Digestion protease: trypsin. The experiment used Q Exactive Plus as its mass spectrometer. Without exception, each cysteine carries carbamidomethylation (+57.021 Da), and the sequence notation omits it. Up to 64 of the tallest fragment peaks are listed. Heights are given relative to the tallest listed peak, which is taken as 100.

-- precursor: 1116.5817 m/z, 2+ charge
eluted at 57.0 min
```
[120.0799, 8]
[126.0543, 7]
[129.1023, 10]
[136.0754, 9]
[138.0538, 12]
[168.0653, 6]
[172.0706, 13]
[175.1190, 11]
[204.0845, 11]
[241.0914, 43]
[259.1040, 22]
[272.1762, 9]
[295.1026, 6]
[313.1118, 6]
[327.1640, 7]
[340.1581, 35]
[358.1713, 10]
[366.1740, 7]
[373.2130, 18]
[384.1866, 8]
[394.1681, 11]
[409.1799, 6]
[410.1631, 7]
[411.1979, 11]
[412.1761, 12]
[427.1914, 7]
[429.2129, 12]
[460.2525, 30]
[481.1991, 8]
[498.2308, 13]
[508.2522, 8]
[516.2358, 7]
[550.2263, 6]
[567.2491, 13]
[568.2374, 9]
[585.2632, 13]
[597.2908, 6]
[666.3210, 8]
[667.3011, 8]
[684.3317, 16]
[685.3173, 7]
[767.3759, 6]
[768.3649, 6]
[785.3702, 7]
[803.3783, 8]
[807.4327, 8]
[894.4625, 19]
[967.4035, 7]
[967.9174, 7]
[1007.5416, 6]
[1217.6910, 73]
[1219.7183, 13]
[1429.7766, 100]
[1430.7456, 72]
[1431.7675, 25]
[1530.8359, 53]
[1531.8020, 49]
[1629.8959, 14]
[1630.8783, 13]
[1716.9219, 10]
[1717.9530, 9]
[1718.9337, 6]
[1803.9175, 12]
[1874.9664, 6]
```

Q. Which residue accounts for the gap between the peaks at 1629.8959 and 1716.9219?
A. Gap: 87.0260 | Match: serine (S) | Residue mass: 87.0320

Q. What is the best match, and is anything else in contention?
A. NGSVASSVTPDPLLSSFISPTR, firm, 99%

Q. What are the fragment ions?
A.
- 120.08: immonium F
- 172.07: b2
- 175.12: y1
- 241.09: b3-H2O
- 259.10: b3
- 340.16: b4-H2O
- 358.17: b4
- 373.21: y3
- 411.20: b5-H2O
- 412.18: b5-NH3
- 429.21: b5
- 460.25: y4
- 498.23: b6-H2O
- 516.24: b6
- 585.26: b7-H2O
- 684.33: b8-H2O
- 685.32: b8-NH3
- 785.37: b9-H2O
- 803.38: b9
- 807.43: y7
- 894.46: y8
- 1007.54: y9
- 1217.69: y11
- 1429.78: y13
- 1530.84: y14
- 1629.90: y15
- 1716.92: y16
- 1803.92: y17
- 1874.97: y18

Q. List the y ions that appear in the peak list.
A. y1, y3, y4, y7, y8, y9, y11, y13, y14, y15, y16, y17 and y18.

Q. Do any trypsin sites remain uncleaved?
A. No.

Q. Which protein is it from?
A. Protein DEHYDRATION-INDUCED 19 (DI19-1, Q39083), residues 128 to 149; the same sequence is also encoded elsewhere (other genes: 3).

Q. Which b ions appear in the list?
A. b2, b3, b4, b5, b6 and b9.